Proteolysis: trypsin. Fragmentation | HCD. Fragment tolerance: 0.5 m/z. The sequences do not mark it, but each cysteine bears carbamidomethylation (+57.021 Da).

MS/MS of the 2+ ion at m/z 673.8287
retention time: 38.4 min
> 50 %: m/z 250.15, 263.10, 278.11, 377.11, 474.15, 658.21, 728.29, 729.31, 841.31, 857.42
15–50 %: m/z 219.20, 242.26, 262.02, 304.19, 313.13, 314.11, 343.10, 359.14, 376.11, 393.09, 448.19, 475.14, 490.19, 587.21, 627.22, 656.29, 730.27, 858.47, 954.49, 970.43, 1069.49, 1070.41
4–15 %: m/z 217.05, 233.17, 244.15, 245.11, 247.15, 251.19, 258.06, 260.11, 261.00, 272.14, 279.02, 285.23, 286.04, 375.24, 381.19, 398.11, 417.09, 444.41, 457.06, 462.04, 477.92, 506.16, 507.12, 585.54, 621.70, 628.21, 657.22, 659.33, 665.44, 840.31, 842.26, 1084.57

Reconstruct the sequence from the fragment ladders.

The precursor m/z of 673.8287 at charge 2+ translates to a neutral mass of 1345.643 Da.

Here is the y series, read from the C-terminus and starting from water plus a proton (19.018):
y2 304.19: +285.17 = a gap that fits E + R, or V + W (order open)
y3 490.19: +186.00 = W
y4 627.22: +137.03 = H
y5 728.29: +101.07 = T
y6 841.31: +113.02 = L/I
y7 954.49: +113.18 = L/I
y8 1069.49: +115.00 = D
Remainder from the last y ion to MH+: 277.16 = a gap that fits N + Y (order open)

The b series goes from the N-terminus, and its starting value is a proton (1.007):
b2 278.11: +277.10 = a gap that fits N + Y (order open)
b3 393.09: +114.98 = D
b4 506.16: +113.07 = L/I
b(n) 857.42: +351.26 = a gap of unknown composition
Remaining mass between the last b ion and MH+ - H2O: 471.22 = a gap of unknown composition

Result: {277.10}DLLTHW{285.17}, incomplete where a mass is shown. Each L may be isoleucine.

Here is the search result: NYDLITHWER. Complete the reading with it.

The gap of 277.10 is NY, calculated 277.106.
The gap of 285.17 is ER, calculated 285.144.
Total: 1345.641 Da calculated, 1345.643 Da from the precursor.

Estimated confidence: very high, 99%
Interpreted peaks: 304.19 y2, 490.19 y3, 627.22 y4, 728.29 y5, 841.31 y6, 954.49 y7, 477.92 y7²⁺, 1069.49 y8, 278.11 b2, 393.09 b3, 506.16 b4, 857.42 b7, 260.11 b2-H2O, 261.00 b2-NH3, 376.11 b3-NH3, 840.31 b7-NH3, 250.15 a2, 842.26 y6 isotope, 858.47 b7 isotope, 1070.41 y8 isotope